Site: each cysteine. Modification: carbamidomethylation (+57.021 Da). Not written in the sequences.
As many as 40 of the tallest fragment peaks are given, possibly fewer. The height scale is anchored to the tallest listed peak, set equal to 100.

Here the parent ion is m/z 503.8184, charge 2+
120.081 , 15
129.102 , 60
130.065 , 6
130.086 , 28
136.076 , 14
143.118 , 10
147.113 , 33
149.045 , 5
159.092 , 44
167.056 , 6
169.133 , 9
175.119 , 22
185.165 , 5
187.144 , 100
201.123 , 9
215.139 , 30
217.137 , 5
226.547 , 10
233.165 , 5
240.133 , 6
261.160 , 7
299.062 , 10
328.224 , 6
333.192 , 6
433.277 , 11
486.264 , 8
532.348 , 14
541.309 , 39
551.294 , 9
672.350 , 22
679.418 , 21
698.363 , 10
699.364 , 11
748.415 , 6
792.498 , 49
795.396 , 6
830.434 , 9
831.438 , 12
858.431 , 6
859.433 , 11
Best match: TILFVGTKK
Estimated confidence: 99%
Close rivals: none in contention
Elemental formula: C48H83N11O12
Intensity explained: 54%
Bond coverage: 5 of 8
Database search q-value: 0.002
Protein match: Small ribosomal subunit protein uS2 (rpsB, H9UEI6)
Protein's organism: Fervidobacterium pennivorans
Neutral mass: 1005.622 Da
Residues the ladder does not order: T1-I2, G6-K8
What each peak is:
120.081 , 15 immonium F
129.102 , 60 y_1-H2O
130.065 , 6 unassigned
130.086 , 28 y_1-NH3
136.076 , 14 unassigned
143.118 , 10 unassigned
147.113 , 33 y_1
149.045 , 5 unassigned
159.092 , 44 unassigned
167.056 , 6 unassigned
169.133 , 9 unassigned
175.119 , 22 unassigned
185.165 , 5 unassigned
187.144 , 100 a_2
201.123 , 9 unassigned
215.139 , 30 b_2
217.137 , 5 unassigned
226.547 , 10 unassigned
233.165 , 5 int. LF-CO
240.133 , 6 unassigned
261.160 , 7 int. LF
299.062 , 10 unassigned
328.224 , 6 b_3
333.192 , 6 unassigned
433.277 , 11 y_4
486.264 , 8 unassigned
532.348 , 14 y_5
541.309 , 39 unassigned
551.294 , 9 unassigned
672.350 , 22 unassigned
679.418 , 21 y_6
698.363 , 10 unassigned
699.364 , 11 unassigned
748.415 , 6 unassigned
792.498 , 49 y_7
795.396 , 6 unassigned
830.434 , 9 unassigned
831.438 , 12 unassigned
858.431 , 6 unassigned
859.433 , 11 unassigned

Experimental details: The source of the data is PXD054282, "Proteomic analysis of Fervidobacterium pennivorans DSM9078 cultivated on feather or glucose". Sample from Fervidobacterium pennivorans DSM 9078. Sample details: strain: DSM 9078; genome: CP003260. Peptides were generated by digestion with trypsin. Spectra from Orbitrap Exploris 480.